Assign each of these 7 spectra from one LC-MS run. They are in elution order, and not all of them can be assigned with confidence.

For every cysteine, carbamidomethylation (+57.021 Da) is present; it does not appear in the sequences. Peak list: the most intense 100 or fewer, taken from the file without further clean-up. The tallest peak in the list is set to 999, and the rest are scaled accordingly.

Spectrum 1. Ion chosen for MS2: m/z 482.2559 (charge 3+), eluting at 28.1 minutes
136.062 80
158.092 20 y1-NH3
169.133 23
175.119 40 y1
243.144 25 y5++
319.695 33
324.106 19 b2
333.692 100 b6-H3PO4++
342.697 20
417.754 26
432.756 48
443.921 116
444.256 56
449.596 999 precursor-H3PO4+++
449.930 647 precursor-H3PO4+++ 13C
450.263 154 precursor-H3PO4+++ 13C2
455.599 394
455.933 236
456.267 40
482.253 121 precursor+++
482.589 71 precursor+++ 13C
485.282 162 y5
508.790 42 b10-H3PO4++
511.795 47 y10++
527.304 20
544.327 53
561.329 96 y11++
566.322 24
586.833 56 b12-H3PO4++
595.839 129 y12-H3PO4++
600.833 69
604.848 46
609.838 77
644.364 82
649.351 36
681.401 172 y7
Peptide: RS(ph)VGQRPVPGVGR
Probability: 99%
Modifications: phosphorylation on S2 | Precursor mass error: -0.1 ppm | Matched intensity: 66% | Backbone bonds with an ion: 5 of 12 | Protein match: Unconventional myosin-If (MYO1F, O00160) | Order not shown by the fragments: R1-S2, G4-R6, P7-V8, P9-G12

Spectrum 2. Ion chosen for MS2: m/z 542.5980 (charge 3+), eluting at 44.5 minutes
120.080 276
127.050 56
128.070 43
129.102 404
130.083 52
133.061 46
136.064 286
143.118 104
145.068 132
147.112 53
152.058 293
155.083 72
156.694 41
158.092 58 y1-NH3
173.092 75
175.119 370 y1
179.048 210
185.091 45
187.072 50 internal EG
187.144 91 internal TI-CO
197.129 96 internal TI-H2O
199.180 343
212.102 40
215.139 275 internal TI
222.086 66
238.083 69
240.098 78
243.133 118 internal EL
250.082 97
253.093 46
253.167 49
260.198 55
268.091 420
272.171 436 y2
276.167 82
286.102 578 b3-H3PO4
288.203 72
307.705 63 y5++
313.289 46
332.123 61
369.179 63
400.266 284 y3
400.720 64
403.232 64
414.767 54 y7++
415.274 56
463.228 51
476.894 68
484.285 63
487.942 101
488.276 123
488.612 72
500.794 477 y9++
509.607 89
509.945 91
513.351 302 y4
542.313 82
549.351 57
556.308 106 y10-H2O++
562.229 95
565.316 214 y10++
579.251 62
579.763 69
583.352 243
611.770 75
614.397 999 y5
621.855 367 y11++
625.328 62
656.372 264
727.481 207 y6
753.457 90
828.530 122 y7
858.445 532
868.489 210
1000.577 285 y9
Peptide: S(ph)SELEGDTITLKPR
Probability: 55%
Lower-ranked matches: SS(ph)ELEGDTITLKPR, 40%
The peaks do not settle the modification site.
Protein match: Serine/threonine-protein kinase MARK2 (MARK2, Q7KZI7)

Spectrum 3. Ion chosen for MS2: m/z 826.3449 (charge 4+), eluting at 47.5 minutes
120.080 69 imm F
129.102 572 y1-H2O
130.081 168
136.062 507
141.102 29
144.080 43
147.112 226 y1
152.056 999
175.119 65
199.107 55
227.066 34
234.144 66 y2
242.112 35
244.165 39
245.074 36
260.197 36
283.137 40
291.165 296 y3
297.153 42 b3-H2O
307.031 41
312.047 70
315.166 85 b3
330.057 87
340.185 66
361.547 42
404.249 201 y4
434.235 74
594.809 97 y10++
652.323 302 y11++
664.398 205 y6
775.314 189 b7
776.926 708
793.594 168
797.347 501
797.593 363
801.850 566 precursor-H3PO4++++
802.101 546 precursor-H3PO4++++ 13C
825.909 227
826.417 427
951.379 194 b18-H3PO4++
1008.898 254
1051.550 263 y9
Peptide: KADEESDSQMS(ph)PSHSSTDDHSNWFIIGSK
Probability: 60%
Lower-ranked matches: KADEESDSQMSPS(ph)HSSTDDHSNWFIIGSK, 5%; KADEESDS(ph)QMSPSHSSTDDHSNWFIIGSK, 5%; KADEESDSQMSPSHS(ph)STDDHSNWFIIGSK, 5%
The peaks do not settle the modification site.

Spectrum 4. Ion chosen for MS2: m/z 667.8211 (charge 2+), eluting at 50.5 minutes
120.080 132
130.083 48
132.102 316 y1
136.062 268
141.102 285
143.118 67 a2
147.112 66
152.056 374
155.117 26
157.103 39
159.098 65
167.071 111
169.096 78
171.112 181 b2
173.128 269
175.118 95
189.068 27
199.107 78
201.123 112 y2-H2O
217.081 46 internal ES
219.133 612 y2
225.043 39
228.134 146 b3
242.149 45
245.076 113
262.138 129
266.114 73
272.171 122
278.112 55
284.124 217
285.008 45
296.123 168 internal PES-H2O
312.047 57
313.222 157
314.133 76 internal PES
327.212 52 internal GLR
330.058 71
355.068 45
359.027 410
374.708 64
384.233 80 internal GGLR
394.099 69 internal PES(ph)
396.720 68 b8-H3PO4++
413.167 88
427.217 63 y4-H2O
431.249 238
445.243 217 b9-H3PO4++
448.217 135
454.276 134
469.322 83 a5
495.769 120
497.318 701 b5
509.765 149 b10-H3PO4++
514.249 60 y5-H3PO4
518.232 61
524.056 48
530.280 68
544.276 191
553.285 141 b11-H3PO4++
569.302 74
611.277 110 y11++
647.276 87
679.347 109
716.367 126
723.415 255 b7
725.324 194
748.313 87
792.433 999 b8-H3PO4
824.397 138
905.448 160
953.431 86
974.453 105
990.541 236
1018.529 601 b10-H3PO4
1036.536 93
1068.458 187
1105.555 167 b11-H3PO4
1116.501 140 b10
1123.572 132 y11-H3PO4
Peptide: LGGLRPES(ph)PESL
Probability: 99%
Modifications: phosphorylation on S8 | Precursor mass error: -0.2 ppm | Matched intensity: 48% | Backbone bonds with an ion: 7 of 11 | Protein match: Coiled-coil domain-containing protein 86 (CCDC86, Q9H6F5) | Order not shown by the fragments: L4-R5, P6-E7, S8-E10

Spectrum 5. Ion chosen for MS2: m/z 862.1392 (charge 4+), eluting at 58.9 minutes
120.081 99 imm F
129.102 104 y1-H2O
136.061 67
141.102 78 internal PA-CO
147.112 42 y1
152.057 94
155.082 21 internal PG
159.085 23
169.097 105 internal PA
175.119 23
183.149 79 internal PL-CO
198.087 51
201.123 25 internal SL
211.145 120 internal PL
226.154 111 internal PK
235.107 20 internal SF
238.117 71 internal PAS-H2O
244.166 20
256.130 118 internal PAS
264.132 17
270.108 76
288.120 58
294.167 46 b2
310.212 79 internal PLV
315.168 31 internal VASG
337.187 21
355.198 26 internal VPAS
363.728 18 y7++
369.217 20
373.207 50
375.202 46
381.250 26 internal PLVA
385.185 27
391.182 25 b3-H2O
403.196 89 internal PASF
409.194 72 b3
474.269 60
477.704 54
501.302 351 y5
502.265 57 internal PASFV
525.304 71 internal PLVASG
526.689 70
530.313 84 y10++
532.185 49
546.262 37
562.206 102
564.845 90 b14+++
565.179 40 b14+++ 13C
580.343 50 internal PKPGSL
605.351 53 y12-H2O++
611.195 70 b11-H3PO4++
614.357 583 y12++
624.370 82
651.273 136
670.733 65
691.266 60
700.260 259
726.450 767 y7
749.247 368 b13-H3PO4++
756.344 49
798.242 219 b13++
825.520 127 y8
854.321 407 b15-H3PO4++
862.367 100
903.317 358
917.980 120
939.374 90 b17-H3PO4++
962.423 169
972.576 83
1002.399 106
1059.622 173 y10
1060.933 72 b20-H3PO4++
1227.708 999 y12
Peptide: RHDS(ph)SGS(ph)GHS(ph)AFEPLVASGVPASFVPKPGSLK
Probability: 30%
Lower-ranked matches: RHDS(ph)S(ph)GSGHS(ph)AFEPLVASGVPASFVPKPGSLK, 25%; RHDSS(ph)GS(ph)GHS(ph)AFEPLVASGVPASFVPKPGSLK, 20%; RHDS(ph)S(ph)GS(ph)GHSAFEPLVASGVPASFVPKPGSLK, 15%
The peaks do not settle the modification site.
Protein match: Nuclear envelope pore membrane protein POM 121C (POM121C, A8CG34)

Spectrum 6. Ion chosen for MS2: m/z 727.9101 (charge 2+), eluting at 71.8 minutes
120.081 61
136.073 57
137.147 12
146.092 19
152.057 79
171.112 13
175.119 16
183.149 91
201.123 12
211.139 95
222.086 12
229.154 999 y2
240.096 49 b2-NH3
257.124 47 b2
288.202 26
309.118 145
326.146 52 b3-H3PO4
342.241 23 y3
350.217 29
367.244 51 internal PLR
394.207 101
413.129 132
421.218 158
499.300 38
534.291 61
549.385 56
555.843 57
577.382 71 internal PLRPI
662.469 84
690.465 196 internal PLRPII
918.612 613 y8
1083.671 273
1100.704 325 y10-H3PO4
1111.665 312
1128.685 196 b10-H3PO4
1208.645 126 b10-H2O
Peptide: QQS(ph)LPLRPIIPL
Probability: 90%
Modifications: phosphorylation on S3 | Precursor mass error: -0.1 ppm | Matched intensity: 59% | Backbone bonds with an ion: 4 of 11 | Protein match: TBC1 domain family member 22B (TBC1D22B, Q9NU19) | Order not shown by the fragments: S3-L4, P5-I9, P11-L12

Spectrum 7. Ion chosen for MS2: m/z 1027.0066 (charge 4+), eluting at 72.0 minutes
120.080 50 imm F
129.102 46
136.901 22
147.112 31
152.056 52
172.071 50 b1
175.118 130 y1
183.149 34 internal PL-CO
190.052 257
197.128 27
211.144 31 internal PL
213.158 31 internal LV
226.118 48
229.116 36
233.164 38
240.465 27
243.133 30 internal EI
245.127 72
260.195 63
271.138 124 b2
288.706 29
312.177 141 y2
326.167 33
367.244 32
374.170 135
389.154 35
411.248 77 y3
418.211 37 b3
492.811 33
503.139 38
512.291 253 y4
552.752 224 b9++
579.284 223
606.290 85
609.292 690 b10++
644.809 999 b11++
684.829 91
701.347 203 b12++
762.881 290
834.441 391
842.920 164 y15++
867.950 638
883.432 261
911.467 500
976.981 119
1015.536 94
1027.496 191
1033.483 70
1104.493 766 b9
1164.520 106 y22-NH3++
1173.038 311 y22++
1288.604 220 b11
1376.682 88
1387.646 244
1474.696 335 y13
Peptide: (carb)-QVFAENKDEIALVLFGTDGTDNPLSGGDQYQNITVHR
Probability: 40%

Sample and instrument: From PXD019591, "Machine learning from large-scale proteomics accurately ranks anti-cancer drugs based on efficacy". The sample was obtained from Homo sapiens. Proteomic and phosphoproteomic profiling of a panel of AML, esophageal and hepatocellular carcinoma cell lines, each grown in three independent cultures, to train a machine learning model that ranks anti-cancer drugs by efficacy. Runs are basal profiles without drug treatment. The sample: material: cancer cell line. The sample was digested using trypsin. The data come from Q Exactive Plus.